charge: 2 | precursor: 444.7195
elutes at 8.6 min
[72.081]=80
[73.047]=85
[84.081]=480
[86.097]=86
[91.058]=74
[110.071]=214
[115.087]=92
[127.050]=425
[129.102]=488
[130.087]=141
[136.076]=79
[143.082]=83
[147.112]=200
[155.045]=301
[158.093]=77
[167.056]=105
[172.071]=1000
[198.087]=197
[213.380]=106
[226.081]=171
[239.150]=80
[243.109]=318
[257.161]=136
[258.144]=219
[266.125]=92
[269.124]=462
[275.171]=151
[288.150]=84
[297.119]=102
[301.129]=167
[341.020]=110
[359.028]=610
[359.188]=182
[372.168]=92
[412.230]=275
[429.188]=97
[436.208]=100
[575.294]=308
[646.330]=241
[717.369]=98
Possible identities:
- GNAAYHQK	99%
Modifications: none
Chemical formula: C38H57N13O12
Theoretical neutral mass: 887.4250 Da
Precursor mass error: -0.6 ppm
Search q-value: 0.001
Precursor neutral mass: 887.424 Da
Assignments: 147.112 = y1, 275.171 = y2, 412.230 = y3, 575.294 = y4, 288.150 = y4++, 646.330 = y5, 717.369 = y6, 359.188 = y6++, 172.071 = b2, 243.109 = b3, 129.102 = y1-H2O, 130.087 = y1-NH3, 257.161 = y2-H2O, 258.144 = y2-NH3, 155.045 = b2-NH3, 226.081 = b3-NH3, 297.119 = b4-NH3, 436.208 = p-NH3++, 115.087 = internal AA-CO, 143.082 = internal AA, 266.125 = internal HQ, 301.129 = internal YH, 372.168 = internal AYH, 429.188 = internal YHQ, 84.081 = imm(K-NH3), 110.071 = imm(H), 136.076 = imm(Y)

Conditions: Material from Maribacter sp. MAR_2009_72 was analysed. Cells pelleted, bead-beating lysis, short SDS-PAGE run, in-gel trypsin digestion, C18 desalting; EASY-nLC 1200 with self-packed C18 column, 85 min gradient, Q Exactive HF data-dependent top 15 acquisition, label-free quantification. Recorded for this sample: strain: MAR_2009_72 (DSM 29384); material: cells; medium: HaHa_100V with 0.3 g/L casamino acids; treatment: galactose; dose: 2 g/L; time: harvest at OD600 0.25. Cleaved with trypsin. Acquisition: HCD on Q Exactive HF.